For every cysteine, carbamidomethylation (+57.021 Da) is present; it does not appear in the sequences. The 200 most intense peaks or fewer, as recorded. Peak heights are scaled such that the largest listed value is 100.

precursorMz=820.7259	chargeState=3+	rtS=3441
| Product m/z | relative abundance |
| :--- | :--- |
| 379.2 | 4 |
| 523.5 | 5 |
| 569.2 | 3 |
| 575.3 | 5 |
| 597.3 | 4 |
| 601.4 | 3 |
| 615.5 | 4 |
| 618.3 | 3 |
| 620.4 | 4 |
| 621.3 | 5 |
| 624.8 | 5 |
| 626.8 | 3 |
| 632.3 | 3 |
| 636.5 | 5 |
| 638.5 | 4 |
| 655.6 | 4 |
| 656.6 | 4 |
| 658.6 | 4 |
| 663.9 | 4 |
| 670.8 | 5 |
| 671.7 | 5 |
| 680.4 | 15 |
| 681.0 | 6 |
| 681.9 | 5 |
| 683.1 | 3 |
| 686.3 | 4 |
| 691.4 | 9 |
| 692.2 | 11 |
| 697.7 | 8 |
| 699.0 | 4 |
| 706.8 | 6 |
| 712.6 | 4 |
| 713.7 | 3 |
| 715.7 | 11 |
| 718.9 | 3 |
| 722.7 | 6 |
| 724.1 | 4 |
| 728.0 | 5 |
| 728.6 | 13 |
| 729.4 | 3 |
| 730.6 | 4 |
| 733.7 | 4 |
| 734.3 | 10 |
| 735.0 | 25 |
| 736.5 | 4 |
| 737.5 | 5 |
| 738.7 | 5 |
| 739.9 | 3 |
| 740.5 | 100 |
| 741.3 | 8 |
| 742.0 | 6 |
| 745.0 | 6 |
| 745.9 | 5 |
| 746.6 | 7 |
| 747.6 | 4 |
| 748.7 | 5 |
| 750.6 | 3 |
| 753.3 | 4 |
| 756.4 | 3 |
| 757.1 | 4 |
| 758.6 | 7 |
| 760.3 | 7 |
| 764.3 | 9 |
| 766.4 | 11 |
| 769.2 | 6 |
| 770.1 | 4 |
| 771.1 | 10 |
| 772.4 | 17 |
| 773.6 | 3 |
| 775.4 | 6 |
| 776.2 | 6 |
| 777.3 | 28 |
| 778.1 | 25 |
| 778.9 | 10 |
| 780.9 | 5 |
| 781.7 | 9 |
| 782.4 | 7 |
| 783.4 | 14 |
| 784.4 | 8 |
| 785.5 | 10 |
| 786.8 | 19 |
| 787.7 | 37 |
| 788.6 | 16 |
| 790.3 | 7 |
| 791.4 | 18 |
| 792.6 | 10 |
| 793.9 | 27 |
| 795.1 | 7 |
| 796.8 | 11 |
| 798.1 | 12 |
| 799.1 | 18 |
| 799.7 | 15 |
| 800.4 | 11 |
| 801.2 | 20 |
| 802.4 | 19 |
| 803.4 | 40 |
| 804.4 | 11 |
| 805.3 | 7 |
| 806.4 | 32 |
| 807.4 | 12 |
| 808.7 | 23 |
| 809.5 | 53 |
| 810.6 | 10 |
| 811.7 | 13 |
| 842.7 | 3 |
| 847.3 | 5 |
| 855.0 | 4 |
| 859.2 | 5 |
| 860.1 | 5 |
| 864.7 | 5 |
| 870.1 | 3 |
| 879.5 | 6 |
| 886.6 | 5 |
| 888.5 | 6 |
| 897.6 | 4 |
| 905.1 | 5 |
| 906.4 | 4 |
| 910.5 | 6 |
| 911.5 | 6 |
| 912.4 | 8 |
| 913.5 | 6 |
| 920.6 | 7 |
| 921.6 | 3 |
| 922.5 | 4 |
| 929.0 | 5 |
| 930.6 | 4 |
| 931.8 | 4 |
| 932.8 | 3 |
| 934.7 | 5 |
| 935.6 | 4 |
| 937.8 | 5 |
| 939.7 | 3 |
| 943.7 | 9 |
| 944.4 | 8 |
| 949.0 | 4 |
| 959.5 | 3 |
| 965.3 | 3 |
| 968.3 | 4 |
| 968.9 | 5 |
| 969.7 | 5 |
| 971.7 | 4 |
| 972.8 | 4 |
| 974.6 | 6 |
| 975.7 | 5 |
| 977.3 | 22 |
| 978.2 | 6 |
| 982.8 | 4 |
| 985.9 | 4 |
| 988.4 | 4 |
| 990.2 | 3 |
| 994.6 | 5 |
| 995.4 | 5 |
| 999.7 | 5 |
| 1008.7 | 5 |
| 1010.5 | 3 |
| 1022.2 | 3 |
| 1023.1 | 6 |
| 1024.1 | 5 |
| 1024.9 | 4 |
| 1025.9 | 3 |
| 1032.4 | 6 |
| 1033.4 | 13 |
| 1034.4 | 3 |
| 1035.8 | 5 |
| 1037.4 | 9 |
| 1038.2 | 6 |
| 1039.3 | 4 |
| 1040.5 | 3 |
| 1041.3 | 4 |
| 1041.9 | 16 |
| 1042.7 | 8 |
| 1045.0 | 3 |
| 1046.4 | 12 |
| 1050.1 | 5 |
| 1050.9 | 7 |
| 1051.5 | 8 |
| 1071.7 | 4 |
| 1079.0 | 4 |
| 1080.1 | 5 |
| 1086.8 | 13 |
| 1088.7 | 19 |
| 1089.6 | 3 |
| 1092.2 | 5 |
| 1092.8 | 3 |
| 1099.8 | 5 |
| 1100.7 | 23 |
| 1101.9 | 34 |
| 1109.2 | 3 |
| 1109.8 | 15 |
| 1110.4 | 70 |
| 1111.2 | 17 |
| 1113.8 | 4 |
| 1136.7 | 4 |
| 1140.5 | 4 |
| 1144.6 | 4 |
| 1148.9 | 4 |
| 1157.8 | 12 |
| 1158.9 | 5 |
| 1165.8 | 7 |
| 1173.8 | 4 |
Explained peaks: 740.5 -> y19+++, 1110.4 -> y19++, 1100.7 -> b19++, 977.3 -> y17++, 786.8 -> b13++, 772.4 -> b6, 1041.9 -> y18++ or b18-H2O++, 680.4 -> y12++, 1157.8 -> b20++, 943.7 -> b16++, 888.5 -> y8, 775.4 -> y7, 621.3 -> b5, 379.2 -> b3
Interpretation: IQHELEEAEERADIAESQVNK, carrying a sodium ion in place of a proton (+21.982 Da) at an undetermined site (45%) / LQHELEEAEERADIAESQVNK + a sodium ion in place of a proton (+21.982 Da) (site open) (45%)
Leucine and isoleucine cannot be told apart here.

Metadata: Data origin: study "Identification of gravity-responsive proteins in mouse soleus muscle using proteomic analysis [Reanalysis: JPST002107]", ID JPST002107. Taxonomy: Mus musculus. Recorded for this sample: strain: C57BL/6J; material: soleus muscle; treatment: hindlimb unloading. Protease used: trypsin. The mass spectrometer was LTQ Orbitrap Elite. Fragment tolerance: 0.5 m/z.